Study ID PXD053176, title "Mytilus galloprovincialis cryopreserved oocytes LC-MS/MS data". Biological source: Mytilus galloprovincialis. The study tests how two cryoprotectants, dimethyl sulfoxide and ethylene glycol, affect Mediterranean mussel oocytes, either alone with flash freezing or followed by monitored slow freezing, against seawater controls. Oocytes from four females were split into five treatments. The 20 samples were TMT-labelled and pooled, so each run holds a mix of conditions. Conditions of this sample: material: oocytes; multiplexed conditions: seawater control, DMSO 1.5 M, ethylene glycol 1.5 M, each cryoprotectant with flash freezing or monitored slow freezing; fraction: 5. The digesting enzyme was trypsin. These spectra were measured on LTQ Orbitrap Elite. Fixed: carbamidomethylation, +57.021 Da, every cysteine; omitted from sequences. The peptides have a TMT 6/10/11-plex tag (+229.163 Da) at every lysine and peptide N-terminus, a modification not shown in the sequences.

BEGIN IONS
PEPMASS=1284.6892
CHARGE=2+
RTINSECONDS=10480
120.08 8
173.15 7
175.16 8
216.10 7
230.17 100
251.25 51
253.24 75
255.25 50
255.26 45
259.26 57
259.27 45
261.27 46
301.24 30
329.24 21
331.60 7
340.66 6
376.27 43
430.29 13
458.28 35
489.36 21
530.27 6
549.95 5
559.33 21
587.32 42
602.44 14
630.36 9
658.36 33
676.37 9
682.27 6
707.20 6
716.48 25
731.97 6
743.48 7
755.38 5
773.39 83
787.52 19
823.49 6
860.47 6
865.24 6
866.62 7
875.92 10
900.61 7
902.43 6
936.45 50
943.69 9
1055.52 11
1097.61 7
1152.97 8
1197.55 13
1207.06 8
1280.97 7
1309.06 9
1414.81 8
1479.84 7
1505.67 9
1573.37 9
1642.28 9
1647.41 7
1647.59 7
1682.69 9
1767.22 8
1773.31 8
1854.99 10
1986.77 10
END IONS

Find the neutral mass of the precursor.
2567.364 Da, found by subtracting 1.00728 from the m/z and multiplying the difference by 2.

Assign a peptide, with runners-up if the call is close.
1. VEEAN(+0.98)YFNQSQQLANLLK | near certain

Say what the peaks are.
120.08 immonium F
230.17 whole tag
301.24 a1
329.24 b1
376.27 y1
430.29 a2
458.28 b2
489.36 y2
559.33 a3
587.32 b3
602.44 y3
630.36 a4
658.36 b4
716.48 y4
755.38 b5-H2O
773.39 b5
787.52 y5
900.61 y6
936.45 b6
1197.55 b8